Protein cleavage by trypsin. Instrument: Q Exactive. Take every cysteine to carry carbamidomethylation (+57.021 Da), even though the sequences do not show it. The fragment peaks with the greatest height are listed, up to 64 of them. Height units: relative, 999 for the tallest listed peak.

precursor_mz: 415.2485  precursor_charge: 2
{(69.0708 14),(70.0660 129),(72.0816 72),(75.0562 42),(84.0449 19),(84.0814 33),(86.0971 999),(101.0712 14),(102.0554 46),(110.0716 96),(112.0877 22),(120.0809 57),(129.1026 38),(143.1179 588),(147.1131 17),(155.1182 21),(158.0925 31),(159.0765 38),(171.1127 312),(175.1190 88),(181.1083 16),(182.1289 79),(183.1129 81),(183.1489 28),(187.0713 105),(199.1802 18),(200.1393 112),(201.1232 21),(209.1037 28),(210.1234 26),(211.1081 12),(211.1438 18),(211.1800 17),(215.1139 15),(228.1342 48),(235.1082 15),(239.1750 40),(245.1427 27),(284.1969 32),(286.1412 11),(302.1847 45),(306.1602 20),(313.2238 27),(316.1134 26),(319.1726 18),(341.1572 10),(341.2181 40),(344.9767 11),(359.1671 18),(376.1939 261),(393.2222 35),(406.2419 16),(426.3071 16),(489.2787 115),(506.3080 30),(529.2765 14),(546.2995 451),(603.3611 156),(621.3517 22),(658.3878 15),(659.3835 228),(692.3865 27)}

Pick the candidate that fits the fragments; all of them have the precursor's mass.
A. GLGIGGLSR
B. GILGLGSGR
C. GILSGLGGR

Option: B; peptide: GILGLGSGR. The counts of b and y ions that match are 7 for A, 10 for B and 5 for C.

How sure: 99%
Explained peaks: 86.10 [imm L/I], 112.09 [imm R-NH3], 143.12 [a(2)], 158.09 [y(1)-NH3], 171.11 [b(2)], 175.12 [y(1)], 215.11 [y(2)-NH3], 228.13 [GLG internal], 245.14 [y(5)++], 284.20 [b(3)], 313.22 [a(4)], 319.17 [y(3)], 341.22 [b(4)], 359.17 [y(4)-NH3], 376.19 [y(4)], 406.24 [precursor-H2O++], 489.28 [y(5)], 529.28 [y(6)-NH3], 546.30 [y(6)], 659.38 [y(7)]